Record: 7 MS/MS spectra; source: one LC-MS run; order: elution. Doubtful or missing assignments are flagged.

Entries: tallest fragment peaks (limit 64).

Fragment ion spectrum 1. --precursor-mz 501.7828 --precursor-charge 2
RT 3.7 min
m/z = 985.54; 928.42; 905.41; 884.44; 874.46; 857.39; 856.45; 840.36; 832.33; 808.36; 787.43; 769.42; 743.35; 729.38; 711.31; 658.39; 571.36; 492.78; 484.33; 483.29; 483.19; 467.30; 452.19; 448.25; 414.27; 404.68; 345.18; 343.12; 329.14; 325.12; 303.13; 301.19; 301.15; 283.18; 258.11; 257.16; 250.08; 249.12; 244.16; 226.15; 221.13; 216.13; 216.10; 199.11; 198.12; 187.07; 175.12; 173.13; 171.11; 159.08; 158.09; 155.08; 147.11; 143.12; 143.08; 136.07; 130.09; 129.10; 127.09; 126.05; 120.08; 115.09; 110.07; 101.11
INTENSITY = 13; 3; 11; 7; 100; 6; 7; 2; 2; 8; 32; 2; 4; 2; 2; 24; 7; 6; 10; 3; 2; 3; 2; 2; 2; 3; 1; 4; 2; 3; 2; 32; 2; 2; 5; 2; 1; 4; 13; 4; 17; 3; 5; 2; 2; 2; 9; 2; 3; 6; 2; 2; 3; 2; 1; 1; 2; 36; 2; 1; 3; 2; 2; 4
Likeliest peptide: KSESSPIVR (0.99)
Fragment assignments:
| m/z | ion |
|---|---|
| 101.11 | a1 |
| 158.09 | y1-NH3 |
| 175.12 | y1 |
| 198.12 | b2-H2O |
| 199.11 | b2-NH3 |
| 216.13 | b2 |
| 257.16 | y2-NH3 |
| 345.18 | b3 |
| 467.30 | y4-NH3 |
| 484.33 | y4 |
| 492.78 | prec-H2O++ |
| 571.36 | y5 |
| 658.39 | y6 |
| 729.38 | b7 |
| 769.42 | y7-H2O |
| 787.43 | y7 |
| 856.45 | y8-H2O |
| 874.46 | y8 |

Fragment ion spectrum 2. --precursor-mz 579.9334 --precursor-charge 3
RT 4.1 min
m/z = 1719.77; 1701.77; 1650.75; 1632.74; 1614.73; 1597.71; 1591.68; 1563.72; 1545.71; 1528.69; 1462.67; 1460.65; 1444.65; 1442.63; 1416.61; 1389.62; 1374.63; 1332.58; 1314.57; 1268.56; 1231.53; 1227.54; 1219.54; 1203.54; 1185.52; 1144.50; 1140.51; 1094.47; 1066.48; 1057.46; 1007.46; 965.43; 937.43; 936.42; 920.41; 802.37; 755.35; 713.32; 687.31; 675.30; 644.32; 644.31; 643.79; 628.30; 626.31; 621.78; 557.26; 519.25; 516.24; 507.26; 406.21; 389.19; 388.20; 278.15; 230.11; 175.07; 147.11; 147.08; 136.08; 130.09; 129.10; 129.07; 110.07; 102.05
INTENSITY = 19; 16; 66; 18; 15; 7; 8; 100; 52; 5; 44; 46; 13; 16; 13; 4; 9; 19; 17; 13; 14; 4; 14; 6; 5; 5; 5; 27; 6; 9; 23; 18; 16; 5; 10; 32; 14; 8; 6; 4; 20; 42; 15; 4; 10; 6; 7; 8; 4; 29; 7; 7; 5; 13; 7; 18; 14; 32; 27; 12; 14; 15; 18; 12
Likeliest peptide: SSTSRPDAYEHTQMK (0.99)
Fragment assignments:
| m/z | ion |
|---|---|
| 102.05 | E immonium |
| 110.07 | H immonium |
| 129.10 | y1-H2O |
| 130.09 | y1-NH3 |
| 136.08 | Y immonium |
| 147.08 | a2 |
| 147.11 | y1 |
| 175.07 | b2 |
| 230.11 | TQ internal |
| 278.15 | y2 |
| 388.20 | y3-H2O |
| 389.19 | y3-NH3 |
| 406.21 | y3 |
| 507.26 | y4 |
| 519.25 | b5 |
| 626.31 | y5-H2O |
| 644.32 | y5 |
| 713.32 | b7-H2O |
| 755.35 | y6-H2O |
| 802.37 | b8 |
| 936.42 | y7 |
| 937.43 | a9 |
| 965.43 | b9 |
| 1007.46 | y8 |
| 1066.48 | a10 |
| 1094.47 | b10 |
| 1203.54 | a11 |
| 1219.54 | y10 |
| 1231.53 | b11 |
| 1314.57 | b12-H2O |
| 1332.58 | b12 |
| 1442.63 | b13-H2O |
| 1444.65 | y12-H2O |
| 1460.65 | b13 |
| 1462.67 | y12 |
| 1545.71 | y13-H2O |
| 1563.72 | y13 |
| 1591.68 | b14 |
| 1632.74 | y14-H2O |
| 1650.75 | y14 |

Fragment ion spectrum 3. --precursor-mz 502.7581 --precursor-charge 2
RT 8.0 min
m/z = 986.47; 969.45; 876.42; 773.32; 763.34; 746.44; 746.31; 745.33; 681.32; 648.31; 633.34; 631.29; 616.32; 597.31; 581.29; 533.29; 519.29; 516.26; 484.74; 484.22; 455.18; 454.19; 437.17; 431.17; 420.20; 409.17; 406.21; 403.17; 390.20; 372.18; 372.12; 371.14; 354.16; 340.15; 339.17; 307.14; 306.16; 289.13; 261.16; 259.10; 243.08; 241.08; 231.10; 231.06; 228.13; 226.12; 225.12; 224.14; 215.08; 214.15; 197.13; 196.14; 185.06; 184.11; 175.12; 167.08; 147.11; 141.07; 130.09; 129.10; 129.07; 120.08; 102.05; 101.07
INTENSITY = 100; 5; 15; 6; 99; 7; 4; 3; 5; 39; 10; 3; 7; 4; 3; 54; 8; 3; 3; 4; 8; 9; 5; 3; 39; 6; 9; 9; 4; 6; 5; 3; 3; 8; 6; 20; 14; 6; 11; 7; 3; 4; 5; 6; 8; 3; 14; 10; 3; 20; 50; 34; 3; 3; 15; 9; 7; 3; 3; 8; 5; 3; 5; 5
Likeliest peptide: EELNLVC[Carbamidomethyl]K (0.90)
Fragment assignments:
| m/z | ion |
|---|---|
| 102.05 | a1 |
| 129.10 | y1-H2O |
| 130.09 | y1-NH3 |
| 147.11 | y1 |
| 231.10 | a2 |
| 241.08 | b2-H2O |
| 289.13 | y2-H2O |
| 307.14 | y2 |
| 354.16 | b3-H2O |
| 406.21 | y3 |
| 519.29 | y4 |
| 581.29 | b5-H2O |
| 633.34 | y5 |
Another precursor seems to contribute: QLDDLNMR [z=2] - y1 175.12, y2 306.16, y3 420.20, y4 533.29, y5 648.31, y6 763.34, y7 876.42

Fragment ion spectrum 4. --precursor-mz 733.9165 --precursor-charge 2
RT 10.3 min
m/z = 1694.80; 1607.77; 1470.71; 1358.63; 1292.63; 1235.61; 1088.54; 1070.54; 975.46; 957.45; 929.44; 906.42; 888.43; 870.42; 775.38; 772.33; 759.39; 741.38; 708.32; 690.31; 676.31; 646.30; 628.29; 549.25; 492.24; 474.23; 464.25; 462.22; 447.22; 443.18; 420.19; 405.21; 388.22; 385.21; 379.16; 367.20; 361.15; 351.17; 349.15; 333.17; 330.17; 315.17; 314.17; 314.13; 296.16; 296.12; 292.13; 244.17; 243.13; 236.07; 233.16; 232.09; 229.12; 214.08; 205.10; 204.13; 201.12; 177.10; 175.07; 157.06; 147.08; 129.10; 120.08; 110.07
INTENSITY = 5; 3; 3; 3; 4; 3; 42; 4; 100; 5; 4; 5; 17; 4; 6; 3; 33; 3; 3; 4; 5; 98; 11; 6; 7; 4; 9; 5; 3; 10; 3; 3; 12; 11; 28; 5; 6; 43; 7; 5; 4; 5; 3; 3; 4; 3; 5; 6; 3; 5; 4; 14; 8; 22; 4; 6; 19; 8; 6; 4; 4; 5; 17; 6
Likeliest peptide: KAIETVYAAYLPK (0.60); else another sequence or form (0.40)
Fragment assignments:
| m/z | ion |
|---|---|
| 129.10 | y1-H2O |
| 244.17 | y2 |
Another precursor seems to contribute: SSGFISELPSEEGK [z=2] - b2 175.07, y2 204.13, b3 232.09, y3 333.17, b4 379.16, y4 462.22, b5 492.24, y5 549.25, y6 646.30, b7 708.32, y7 759.39, y8 888.43, y9 975.46, y10 1088.54, y11 1235.61

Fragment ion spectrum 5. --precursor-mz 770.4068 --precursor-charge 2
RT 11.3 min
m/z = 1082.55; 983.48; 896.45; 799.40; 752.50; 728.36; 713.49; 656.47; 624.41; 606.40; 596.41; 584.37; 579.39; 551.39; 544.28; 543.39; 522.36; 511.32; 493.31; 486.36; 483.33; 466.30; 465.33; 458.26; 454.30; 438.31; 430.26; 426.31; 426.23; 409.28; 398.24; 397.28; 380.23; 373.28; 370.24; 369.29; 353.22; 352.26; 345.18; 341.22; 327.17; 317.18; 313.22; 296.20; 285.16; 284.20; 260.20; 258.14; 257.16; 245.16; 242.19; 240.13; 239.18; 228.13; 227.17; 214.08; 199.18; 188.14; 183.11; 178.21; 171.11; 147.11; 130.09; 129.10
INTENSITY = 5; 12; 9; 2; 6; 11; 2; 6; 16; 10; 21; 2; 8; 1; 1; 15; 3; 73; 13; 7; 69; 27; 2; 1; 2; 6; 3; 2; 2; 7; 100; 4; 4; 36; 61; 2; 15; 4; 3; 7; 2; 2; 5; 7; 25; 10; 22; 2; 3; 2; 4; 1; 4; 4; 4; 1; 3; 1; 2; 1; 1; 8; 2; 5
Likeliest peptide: LSSGLVSPAPSFYSK (0.90)
Fragment assignments:
| m/z | ion |
|---|---|
| 129.10 | y1-H2O |
| 130.09 | y1-NH3 |
| 147.11 | y1 |
| 183.11 | b2-H2O |
| 317.18 | a4 |
| 327.17 | b4-H2O |
| 345.18 | b4 |
| 430.26 | a5 |
| 458.26 | b5 |
| 544.28 | y4 |
| 728.36 | y6 |
| 799.40 | y7 |
| 896.45 | y8 |
| 983.48 | y9 |
| 1082.55 | y10 |

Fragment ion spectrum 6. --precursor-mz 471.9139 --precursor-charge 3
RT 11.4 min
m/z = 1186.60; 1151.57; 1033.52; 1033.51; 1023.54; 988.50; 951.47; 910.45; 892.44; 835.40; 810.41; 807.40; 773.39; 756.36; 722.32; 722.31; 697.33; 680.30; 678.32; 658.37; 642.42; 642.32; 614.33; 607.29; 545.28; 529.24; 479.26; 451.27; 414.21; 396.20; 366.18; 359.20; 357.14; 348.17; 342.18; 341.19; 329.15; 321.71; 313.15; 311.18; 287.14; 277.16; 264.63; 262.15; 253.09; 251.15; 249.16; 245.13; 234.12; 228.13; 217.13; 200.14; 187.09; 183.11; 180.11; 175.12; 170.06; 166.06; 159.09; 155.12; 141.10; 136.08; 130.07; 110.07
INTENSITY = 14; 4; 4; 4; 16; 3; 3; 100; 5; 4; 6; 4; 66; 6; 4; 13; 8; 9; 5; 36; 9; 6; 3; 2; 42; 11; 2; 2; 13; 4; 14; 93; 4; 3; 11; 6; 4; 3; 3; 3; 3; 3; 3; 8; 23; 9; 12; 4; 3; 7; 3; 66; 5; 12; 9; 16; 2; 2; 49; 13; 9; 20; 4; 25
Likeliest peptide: NIYLHDIWPSR (0.99)
Fragment assignments:
| m/z | ion |
|---|---|
| 110.07 | H immonium |
| 136.08 | Y immonium |
| 159.09 | W immonium |
| 175.12 | y1 |
| 180.11 | y3++ |
| 200.14 | a2 |
| 228.13 | b2 |
| 249.16 | IY-CO internal |
| 251.15 | LH internal |
| 253.09 | HD internal |
| 262.15 | y2 |
| 264.63 | y4-NH3++ |
| 277.16 | IY internal |
| 341.19 | y3-H2O |
| 342.18 | y3-NH3 |
| 359.20 | y3 |
| 366.18 | LHD internal |
| 396.20 | y9+++ |
| 414.21 | YLH internal |
| 479.26 | LHDI internal |
| 529.24 | YLHD internal |
| 545.28 | y4 |
| 658.37 | y5 |
| 756.36 | b6 |
| 773.39 | y6 |
| 892.44 | y7-H2O |
| 910.45 | y7 |
| 1023.54 | y8 |
| 1186.60 | y9 |

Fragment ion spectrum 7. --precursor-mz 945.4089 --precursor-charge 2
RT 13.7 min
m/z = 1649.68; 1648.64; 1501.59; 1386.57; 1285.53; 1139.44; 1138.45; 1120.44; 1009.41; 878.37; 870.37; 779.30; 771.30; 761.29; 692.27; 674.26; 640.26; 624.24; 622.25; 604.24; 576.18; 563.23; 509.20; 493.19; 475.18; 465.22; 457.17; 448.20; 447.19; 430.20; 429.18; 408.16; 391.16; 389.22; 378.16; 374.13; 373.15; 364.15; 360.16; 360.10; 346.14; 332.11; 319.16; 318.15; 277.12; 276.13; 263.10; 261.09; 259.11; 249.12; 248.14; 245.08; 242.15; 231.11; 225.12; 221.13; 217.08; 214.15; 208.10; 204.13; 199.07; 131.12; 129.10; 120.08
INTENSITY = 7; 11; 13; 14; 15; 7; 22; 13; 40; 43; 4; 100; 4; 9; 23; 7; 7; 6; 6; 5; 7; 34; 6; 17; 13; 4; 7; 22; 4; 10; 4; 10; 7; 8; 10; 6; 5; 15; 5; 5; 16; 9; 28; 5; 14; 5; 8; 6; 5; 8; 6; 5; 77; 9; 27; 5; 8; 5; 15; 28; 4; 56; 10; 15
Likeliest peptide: LQFDTFEMVSEDEDGK (0.99)
Fragment assignments:
| m/z | ion |
|---|---|
| 120.08 | F immonium |
| 129.10 | y1-H2O |
| 199.07 | DT-H2O internal |
| 204.13 | y2 |
| 214.15 | a2 |
| 217.08 | DT internal |
| 221.13 | TF-CO internal |
| 225.12 | b2-NH3 |
| 231.11 | TF-H2O internal |
| 242.15 | b2 |
| 245.08 | ED internal |
| 248.14 | QF-CO internal |
| 249.12 | TF internal |
| 259.11 | FE-H2O internal |
| 261.09 | EM internal |
| 263.10 | FD internal |
| 276.13 | QF internal |
| 277.12 | FE internal |
| 318.15 | MVS internal |
| 319.16 | y3 |
| 332.11 | SED internal |
| 346.14 | FDT-H2O internal |
| 360.10 | DED internal |
| 360.16 | EMV internal |
| 364.15 | FDT internal |
| 378.16 | TFE internal |
| 389.22 | b3 |
| 391.16 | QFD internal |
| 408.16 | FEM internal |
| 430.20 | y4-H2O |
| 447.19 | EMVS internal |
| 448.20 | y4 |
| 493.19 | DTFE internal |
| 509.20 | TFEM internal |
| 563.23 | y5 |
| 674.26 | y6-H2O |
| 692.27 | y6 |
| 761.29 | y7-H2O |
| 779.30 | y7 |
| 878.37 | y8 |
| 1009.41 | y9 |
| 1120.44 | y10-H2O |
| 1138.45 | y10 |
| 1285.53 | y11 |
| 1386.57 | y12 |
| 1501.59 | y13 |

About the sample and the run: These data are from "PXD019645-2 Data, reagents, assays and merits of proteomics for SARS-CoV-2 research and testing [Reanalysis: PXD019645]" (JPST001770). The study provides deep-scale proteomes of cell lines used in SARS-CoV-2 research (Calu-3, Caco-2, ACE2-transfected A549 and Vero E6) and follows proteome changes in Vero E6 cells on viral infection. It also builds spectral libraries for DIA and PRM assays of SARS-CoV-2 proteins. Digestion of the proteins employed trypsin. The mass spectrometer used for acquisition was Orbitrap Fusion Lumos.